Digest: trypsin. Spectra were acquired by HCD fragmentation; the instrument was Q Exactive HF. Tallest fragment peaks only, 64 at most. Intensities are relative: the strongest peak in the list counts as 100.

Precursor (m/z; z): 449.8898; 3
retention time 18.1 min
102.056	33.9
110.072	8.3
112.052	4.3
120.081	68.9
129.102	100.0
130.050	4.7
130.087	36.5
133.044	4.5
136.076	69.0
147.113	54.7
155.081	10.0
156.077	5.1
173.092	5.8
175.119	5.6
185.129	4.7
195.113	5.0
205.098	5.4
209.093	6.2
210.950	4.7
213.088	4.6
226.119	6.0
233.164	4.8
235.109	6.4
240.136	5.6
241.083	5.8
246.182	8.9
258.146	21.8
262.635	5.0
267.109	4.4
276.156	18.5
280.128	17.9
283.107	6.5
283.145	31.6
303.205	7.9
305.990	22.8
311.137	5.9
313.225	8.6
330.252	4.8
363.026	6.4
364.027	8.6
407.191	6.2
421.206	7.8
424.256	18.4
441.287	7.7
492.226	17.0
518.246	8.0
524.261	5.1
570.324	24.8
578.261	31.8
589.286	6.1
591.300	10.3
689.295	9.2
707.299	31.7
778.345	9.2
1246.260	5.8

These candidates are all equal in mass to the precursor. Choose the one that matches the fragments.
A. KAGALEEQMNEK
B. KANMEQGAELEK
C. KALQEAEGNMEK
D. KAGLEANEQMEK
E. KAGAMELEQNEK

C; KALQEAEGNMEK.

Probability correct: 99%
Explained peaks:
102.056,imm(E)
129.102,y1-H2O
130.087,y1-NH3
147.113,y1
258.146,y2-H2O
276.156,y2
313.225,b3
407.191,y3
424.256,b4-NH3
441.287,b4
570.324,b5
578.261,y5
689.295,y6-H2O
707.299,y6
778.345,y7